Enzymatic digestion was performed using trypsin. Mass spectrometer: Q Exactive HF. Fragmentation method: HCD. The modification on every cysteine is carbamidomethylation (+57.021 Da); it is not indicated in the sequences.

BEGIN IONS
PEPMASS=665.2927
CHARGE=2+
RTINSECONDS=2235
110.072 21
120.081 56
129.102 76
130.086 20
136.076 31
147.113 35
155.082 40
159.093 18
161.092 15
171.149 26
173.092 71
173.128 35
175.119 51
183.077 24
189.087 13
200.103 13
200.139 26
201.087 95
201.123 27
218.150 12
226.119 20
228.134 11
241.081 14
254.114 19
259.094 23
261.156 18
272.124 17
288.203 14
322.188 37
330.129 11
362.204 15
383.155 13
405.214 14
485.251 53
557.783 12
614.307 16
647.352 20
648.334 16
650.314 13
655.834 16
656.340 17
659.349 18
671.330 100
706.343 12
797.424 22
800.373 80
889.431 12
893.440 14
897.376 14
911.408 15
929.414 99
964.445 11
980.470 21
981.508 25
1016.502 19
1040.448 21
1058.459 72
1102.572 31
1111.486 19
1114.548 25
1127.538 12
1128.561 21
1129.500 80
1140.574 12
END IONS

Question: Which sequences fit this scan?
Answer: EAAEEEWYFR, very strong, 99%

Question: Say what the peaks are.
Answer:
* 120.081 = Imm-F
* 136.076 = Imm-Y
* 159.093 = Imm-W
* 173.092 = a2
* 175.119 = y1
* 183.077 = b2-H2O
* 201.087 = b2
* 241.081 = EE-H2O internal
* 254.114 = b3-H2O
* 259.094 = EE internal
* 272.124 = b3
* 322.188 = y2
* 330.129 = AEE internal
* 383.155 = b4-H2O
* 485.251 = y3
* 671.330 = y4
* 800.373 = y5
* 911.408 = y6-H2O
* 929.414 = y6
* 1040.448 = y7-H2O
* 1058.459 = y7
* 1111.486 = y8-H2O
* 1129.500 = y8